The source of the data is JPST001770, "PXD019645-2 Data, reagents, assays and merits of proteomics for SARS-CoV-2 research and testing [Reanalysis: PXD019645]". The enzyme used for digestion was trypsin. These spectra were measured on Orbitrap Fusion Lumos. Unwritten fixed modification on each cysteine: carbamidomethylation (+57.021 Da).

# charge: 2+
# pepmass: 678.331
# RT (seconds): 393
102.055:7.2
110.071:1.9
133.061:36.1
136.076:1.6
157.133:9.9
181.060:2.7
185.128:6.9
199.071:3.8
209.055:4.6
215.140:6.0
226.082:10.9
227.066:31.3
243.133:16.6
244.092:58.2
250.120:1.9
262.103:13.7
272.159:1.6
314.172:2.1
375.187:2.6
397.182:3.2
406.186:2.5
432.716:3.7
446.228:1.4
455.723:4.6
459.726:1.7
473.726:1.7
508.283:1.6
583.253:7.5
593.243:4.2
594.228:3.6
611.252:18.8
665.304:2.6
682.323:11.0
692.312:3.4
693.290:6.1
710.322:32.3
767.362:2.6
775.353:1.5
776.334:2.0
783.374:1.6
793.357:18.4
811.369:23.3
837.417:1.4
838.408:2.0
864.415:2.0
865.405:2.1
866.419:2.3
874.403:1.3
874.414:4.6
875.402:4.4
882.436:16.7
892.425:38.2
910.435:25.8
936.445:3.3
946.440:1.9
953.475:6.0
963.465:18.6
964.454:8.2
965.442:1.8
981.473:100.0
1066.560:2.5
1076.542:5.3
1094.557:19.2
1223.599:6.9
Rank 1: SGTNNHVTVAIEN, very strong, 98%
Theoretical neutral mass: 1354.6477 Da; Share of listed intensity explained: 85%; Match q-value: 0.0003; Order not shown by the fragments: S1-H6
Annotated peaks:
immonium E	102.06
immonium H	110.07
y1	133.06
int. AI-CO	157.13
int. AI	185.13
int. IE-CO	215.14
int. IE	243.13
y2-H2O	244.09
y2	262.10
int. TVA	272.16
int. AIE	314.17
y3	375.19
b8-H2O^2	397.18
b8^2	406.19
y4	446.23
b9^2	455.72
a6	583.25
b6-H2O	593.24
b6-NH3	594.23
b6	611.25
a7	682.32
b7-H2O	692.31
b7-NH3	693.29
b7	710.32
a8	783.37
b8-H2O	793.36
b8	811.37
a9	882.44
b9-H2O	892.43
b9	910.44
a10	953.48
b10-H2O	963.47
b10-NH3	964.45
b10	981.47
a11	1066.56
b11-H2O	1076.54
b11	1094.56
b12	1223.60